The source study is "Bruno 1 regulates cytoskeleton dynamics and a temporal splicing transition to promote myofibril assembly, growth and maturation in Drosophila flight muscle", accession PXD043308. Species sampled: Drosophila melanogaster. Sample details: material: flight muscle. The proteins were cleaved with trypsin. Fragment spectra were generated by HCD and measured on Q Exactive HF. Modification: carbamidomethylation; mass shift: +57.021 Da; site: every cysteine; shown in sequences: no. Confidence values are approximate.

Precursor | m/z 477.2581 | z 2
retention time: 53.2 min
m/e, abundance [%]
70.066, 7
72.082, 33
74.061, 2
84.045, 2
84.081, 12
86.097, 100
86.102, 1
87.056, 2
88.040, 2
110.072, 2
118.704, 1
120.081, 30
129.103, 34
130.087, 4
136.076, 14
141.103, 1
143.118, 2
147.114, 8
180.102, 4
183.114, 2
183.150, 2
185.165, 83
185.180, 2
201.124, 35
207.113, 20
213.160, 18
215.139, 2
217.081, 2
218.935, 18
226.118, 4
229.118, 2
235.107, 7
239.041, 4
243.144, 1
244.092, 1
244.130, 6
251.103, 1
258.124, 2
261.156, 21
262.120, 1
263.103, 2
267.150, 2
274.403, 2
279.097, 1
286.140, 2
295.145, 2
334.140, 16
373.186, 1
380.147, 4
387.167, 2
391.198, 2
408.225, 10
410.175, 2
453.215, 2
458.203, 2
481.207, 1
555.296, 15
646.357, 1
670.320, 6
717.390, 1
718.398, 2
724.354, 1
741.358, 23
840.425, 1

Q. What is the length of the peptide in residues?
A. It has 8 residues.

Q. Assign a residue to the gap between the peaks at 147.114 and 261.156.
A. The observed gap, 114.042, agrees with the residue mass of asparagine (N), 114.043.

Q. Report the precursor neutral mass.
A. 952.502 Da, i.e. (m/z − 1.00728) × 2.

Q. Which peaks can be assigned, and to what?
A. immonium V 72.082, immonium K-NH3 84.081, immonium L/I 86.097, immonium N 87.056, immonium D 88.040, immonium F 120.081, y1-H2O 129.103, y1-NH3 130.087, y1 147.114, a2 185.165, b2 213.160, int(DF-CO) 235.107, y2-H2O 243.144, y2-NH3 244.130, y2 261.156, int(FN) 262.120, int(DF) 263.103, int(FF-CO) 267.150, int(VAD) 286.140, int(FF) 295.145, int(ADF) 334.140, y3-NH3 391.198, y3 408.225, int(DFF) 410.175, int(ADFF) 481.207, y4 555.296, y5 670.320, y6 741.358, y7 840.425

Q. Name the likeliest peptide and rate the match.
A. LVADFFNK, 99%